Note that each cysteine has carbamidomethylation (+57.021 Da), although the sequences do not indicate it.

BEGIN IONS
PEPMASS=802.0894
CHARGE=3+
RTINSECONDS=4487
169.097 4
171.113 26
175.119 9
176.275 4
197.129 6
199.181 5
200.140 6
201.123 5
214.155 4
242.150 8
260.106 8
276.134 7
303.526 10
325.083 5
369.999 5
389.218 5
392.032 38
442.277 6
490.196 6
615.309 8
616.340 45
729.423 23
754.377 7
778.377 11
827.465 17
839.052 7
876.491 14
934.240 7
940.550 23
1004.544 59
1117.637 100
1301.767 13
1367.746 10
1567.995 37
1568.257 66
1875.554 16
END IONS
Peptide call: QIINSCSVIASNILLVDEIM[+15.9949]R
Estimated confidence: 0.90
Chemical formula: C102H178N28O34S2; Calculated mass: 2403.2502 Da; Mass error: -1.6 ppm; Matched intensity: 45%; Cleavages seen: 6 of 20; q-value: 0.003; Protein match: Putative chaperonin containing t-complex protein 1, zeta subunit, tcpz (G4V5L4); Position in protein: 519-539; Order not fixed by the main ion series: Q1-I2, I3-S11, V16-M20
What each peak is: y9 1117.637 | y8 1004.544 | y10^2 616.340 | y8-CH4SO 940.550 | y7-CH4SO 827.465 | y6 778.377 | y1 175.119 | y5-CH4SO 615.309 | b2 242.150 | a2 214.155

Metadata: This sample is of Schistosoma mansoni origin. Peptides were generated by digestion with trypsin.